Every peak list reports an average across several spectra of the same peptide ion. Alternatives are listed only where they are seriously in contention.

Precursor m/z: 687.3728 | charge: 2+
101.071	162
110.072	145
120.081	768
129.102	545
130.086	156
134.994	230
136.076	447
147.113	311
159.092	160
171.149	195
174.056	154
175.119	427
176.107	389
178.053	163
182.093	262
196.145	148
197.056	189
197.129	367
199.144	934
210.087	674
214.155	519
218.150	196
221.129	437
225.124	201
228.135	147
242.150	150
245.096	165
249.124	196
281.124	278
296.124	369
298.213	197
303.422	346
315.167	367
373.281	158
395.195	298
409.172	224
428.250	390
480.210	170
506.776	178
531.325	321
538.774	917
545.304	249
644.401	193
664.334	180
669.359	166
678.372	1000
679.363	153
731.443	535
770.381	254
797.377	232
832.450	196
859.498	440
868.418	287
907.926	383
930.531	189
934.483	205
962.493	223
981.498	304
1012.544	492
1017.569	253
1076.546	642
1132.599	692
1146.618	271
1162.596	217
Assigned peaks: 175.119 = y1; 531.325 = y5; 644.401 = y6; 731.443 = y7; 859.498 = y8; 930.531 = y9; 1017.569 = y10; 1132.599 = y11; 242.150 = b2; 225.124 = b2-NH3; 101.071 = a1; 214.155 = a2; 678.372 = prec-H2O^2
Putative peptide: QIDSAQSLSGLVR
Assignment confidence: 99%
Next best: nothing close
Elemental formula: C57H100N18O21
Calculated mass: 1372.7310 Da
Share of listed intensity explained: 24%
Bonds covered: 8 of 12
Order not shown by the fragments: Q1-I2, S9-V12

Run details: Species sampled: Escherichia coli. Precursors were fragmented using HCD.